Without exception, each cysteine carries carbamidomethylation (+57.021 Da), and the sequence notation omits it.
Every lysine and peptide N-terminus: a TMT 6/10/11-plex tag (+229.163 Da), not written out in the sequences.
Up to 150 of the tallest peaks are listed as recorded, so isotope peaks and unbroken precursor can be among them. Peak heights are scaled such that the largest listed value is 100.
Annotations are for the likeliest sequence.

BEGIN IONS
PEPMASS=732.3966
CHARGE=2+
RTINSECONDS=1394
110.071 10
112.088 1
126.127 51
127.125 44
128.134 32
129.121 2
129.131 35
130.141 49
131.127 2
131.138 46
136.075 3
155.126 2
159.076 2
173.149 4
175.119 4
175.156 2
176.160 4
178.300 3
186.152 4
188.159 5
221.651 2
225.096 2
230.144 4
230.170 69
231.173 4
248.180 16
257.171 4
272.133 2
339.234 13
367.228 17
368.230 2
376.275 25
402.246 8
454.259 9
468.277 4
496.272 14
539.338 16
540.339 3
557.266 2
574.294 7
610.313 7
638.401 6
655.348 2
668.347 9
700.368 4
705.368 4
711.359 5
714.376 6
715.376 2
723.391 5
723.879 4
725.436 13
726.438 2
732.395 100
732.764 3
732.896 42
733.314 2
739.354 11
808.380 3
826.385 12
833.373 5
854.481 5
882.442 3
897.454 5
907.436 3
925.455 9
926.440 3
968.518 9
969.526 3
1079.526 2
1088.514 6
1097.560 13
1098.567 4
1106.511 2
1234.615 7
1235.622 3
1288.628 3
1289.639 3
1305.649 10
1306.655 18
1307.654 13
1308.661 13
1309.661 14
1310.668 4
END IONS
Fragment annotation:
y_1 +K: 376.275
y_2 +Y: 539.338
y_3 +V: 638.401
y_4 +S: 725.436
y_5 +E: 854.481
y_6 +N: 968.518
y_7 +E: 1097.560
b_1 +H: 367.228
b_2 +E: 496.272
b_3 +N: 610.313
b_4 +E: 739.354
b_5 +S: 826.385
b_6 +V: 925.455
b_7 +Y: 1088.514
b_5-H2O: 808.380
b_6-H2O: 907.436
a_1: 339.234
a_2: 468.277
a_4: 711.359
a_6: 897.454
precursor-H2O++: 723.391
precursor-NH3++: 723.879
precursor++: 732.395
imm H: 110.071
imm Y: 136.075
tag ion: 230.170
tag reporter: 126.127
tag reporter: 127.125
tag reporter: 128.134
tag reporter: 129.131
tag reporter: 130.141
tag reporter: 131.138
tag ion isotope: 231.173
b_1 isotope: 368.230
y_2 isotope: 540.339
y_4 isotope: 726.438
precursor++ isotope: 732.896
y_6 isotope: 969.526
y_7 isotope: 1098.567
Best match: HENESVYK (confidence 99%)
Chemical formula: C59[13C]8H104N14[15N]2O20 | Precursor error: -2.4 ppm | Backbone bonds with an ion: 7 of 7 | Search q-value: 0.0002 | Precursor neutral mass: 1462.779 Da

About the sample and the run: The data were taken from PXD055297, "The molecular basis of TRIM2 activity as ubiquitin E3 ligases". The study covers Homo sapiens and Mus musculus. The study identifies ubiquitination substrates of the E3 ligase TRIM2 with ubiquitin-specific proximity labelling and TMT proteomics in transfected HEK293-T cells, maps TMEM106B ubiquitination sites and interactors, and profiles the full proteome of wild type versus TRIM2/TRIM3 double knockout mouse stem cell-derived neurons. Lysis, reduction/alkylation, SP3 trypsin digestion, TMT isobaric labelling, pooling, offline high pH reversed-phase fractionation; nanoLC C18 with DDA on Orbitrap Fusion Lumos, positive mode. Digest: trypsin. The fragmentation method was HCD.